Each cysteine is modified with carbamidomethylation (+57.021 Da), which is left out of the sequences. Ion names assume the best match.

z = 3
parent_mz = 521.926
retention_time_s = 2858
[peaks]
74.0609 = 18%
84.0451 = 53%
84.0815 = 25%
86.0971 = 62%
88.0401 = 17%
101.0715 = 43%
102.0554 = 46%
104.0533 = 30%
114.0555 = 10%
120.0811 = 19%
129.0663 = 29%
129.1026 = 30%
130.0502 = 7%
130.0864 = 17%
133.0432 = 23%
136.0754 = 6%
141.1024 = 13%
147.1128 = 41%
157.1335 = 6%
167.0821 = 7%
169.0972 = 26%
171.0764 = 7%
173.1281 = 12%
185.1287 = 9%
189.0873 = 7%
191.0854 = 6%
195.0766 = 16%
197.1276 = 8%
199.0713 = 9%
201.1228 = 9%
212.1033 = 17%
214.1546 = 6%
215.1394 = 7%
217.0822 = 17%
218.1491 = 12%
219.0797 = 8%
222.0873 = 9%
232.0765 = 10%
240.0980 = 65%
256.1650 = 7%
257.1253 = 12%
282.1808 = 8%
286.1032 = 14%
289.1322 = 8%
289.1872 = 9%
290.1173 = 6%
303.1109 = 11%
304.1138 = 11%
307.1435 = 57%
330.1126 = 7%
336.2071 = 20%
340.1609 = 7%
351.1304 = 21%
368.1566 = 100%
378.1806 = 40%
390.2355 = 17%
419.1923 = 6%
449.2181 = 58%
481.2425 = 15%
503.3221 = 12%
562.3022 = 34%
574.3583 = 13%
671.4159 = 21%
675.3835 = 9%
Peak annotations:
y1	147.11
y1++	74.06
y2	218.15
y3	289.19
y4	390.24
y5	503.32
y6	574.36
y7	671.42
y7++	336.21
b2	219.08
y1-H2O	129.10
y1-NH3	130.09
y2-NH3	201.12
b3-H2O	330.11
a2	191.09
internal PAI	282.18
internal SES-H2O	286.10
internal SES	304.11
immonium E-H2O	84.05
immonium K-NH3	84.08
immonium L/I	86.10
immonium D	88.04
immonium E	102.06
immonium M	104.05
Leading candidate: MSESLETDPAITAAK (99%)
Molecular formula: C65H110N16O26S
Monoisotopic mass: 1562.7498 Da
Neutral mass: 1562.756 Da

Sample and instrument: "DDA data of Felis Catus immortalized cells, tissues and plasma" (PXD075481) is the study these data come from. Origin (species): Felis catus. Recorded for this sample: material: brain tissue; health: healthy. Digestion was done with trypsin. MS2 spectra: HCD, acquired on Q Exactive HF.